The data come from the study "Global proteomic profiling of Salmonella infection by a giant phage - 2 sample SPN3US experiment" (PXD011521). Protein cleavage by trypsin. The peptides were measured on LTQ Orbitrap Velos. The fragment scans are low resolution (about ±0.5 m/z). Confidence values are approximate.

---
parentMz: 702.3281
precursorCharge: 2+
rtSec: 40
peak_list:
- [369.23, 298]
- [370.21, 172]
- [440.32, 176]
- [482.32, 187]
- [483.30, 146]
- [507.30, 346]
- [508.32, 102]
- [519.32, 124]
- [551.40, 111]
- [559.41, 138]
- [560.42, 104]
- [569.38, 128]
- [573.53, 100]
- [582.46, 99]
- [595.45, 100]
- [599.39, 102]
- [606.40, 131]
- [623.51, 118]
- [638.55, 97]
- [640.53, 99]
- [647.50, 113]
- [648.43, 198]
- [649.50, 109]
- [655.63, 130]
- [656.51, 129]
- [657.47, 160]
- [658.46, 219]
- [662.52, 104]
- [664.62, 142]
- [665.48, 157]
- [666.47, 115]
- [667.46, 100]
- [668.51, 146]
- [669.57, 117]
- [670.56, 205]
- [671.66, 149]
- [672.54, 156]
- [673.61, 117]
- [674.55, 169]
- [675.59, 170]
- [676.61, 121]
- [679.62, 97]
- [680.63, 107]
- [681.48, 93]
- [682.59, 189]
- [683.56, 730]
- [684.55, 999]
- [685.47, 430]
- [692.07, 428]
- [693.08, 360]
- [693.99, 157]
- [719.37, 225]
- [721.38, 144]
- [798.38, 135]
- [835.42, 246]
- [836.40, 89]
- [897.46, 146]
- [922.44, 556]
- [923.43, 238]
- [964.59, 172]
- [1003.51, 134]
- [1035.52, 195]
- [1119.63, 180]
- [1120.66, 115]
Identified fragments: b3 369.23, b4 482.32, y4 507.30, y4 M+1 508.32, b5-H2O 551.40, b5 569.38, y10++ 582.46, y5 606.40, b6 683.56, y6 721.38, b7 798.38, y7 835.42, y7 M+1 836.40, b8 897.46, y8 922.44, y8 M+1 923.43, y9 1035.52
Putative IDs:
1. (+26)-VDQLSNDVNAM(ox)R: 0.85
Backbone bonds with an ion: 7 of 11
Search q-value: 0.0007
Precursor neutral mass: 1402.642 Da